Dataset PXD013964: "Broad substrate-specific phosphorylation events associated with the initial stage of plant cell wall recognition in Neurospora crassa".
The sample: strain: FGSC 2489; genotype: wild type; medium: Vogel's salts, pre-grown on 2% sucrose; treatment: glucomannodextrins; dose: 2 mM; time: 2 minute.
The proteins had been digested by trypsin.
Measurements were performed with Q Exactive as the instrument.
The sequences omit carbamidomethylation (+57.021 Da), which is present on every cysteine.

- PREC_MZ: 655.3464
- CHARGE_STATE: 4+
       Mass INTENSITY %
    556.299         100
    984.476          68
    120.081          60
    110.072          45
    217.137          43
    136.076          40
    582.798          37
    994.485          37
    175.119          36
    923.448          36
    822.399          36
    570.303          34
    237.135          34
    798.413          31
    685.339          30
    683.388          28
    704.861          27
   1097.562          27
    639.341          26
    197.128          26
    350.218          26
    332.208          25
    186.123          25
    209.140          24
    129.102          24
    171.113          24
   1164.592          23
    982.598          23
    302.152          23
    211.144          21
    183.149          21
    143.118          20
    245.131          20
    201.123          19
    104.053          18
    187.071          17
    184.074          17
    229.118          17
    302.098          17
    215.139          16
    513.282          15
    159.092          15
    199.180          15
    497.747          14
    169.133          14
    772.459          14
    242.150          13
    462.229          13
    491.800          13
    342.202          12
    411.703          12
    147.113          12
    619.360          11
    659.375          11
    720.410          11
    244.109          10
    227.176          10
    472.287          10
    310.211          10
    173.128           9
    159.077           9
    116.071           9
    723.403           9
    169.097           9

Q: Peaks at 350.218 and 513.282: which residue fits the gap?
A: Measured gap 163.064 versus residue mass 163.063: a match to tyrosine (Y).

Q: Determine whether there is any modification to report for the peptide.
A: No reportable modification.

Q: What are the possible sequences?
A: HVIYGLDADLIMLGLATHEPHFR
Est. probability: 0.99
Not ruled out: none

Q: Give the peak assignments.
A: 175.119: y1 | 556.299: y4 | 685.339: y5 | 229.118: y5(3+) | 822.399: y6 | 411.703: y6(2+) | 923.448: y7 | 462.229: y7(2+) | 994.485: y8 | 497.747: y8(2+) | 1164.592: y10 | 582.798: y10(2+) | 639.341: y11(2+) | 704.861: y12(2+) | 237.135: b2 | 350.218: b3 | 513.282: b4 | 570.303: b5 | 683.388: b6 | 798.413: b7 | 984.476: b9 | 1097.562: b10 | 332.208: b3-H2O | 209.140: a2 | 143.118: internal GL-CO | 159.077: internal DA-CO | 171.113: internal GL | 187.071: internal DA | 199.180: internal LI-CO | 217.137: internal IM-CO | 227.176: internal LI | 242.150: internal GLA | 245.131: internal IM | 302.098: internal DAD | 302.152: internal MLG | 342.202: internal DLI | 104.053: imm(M) | 110.072: imm(H) | 120.081: imm(F) | 136.076: imm(Y)

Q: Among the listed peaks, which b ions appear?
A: b2, b3, b4, b5, b6, b7, b9 and b10.

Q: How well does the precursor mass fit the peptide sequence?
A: The calculated value is m/z 655.3442, and the resulting error is +3.4 ppm.

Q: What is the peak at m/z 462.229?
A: You are looking at y7(2+) at m/z 462.229, which corresponds to the last 7 residues (THEPHFR), charge 2+.